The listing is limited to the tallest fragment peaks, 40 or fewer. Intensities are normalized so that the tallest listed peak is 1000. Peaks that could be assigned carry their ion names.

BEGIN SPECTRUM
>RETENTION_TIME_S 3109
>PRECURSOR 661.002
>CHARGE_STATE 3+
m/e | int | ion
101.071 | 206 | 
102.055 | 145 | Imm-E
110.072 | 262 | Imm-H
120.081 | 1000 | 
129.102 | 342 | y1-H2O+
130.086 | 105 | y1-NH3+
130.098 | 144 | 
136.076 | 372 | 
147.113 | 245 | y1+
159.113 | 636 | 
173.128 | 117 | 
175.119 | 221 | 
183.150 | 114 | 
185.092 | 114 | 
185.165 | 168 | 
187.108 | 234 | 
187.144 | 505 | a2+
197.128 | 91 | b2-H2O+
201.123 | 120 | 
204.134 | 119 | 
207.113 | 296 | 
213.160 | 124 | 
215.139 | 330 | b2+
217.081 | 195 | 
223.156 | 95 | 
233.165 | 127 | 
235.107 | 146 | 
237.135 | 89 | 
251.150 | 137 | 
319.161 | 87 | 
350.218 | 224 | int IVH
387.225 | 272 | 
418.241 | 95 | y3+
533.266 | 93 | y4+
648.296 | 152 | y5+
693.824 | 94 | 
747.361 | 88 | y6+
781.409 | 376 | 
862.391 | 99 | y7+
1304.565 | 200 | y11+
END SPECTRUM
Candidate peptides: {"TLIVHLPESEDVDDDRK": "99%"}
Elemental formula: C84H137N23O32 | Monoisotopic mass: 1979.9800 Da | Bonds covered: 8 of 16 | Organism: Drosophila melanogaster | Neutral mass: 1979.984 Da | Order taken from the database: T1-L2, I3-L6, P7-E10, D15-R16

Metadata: Organism of origin: Drosophila melanogaster. Protein cleavage by trypsin. Fragmentation by HCD; spectra measured on Q Exactive.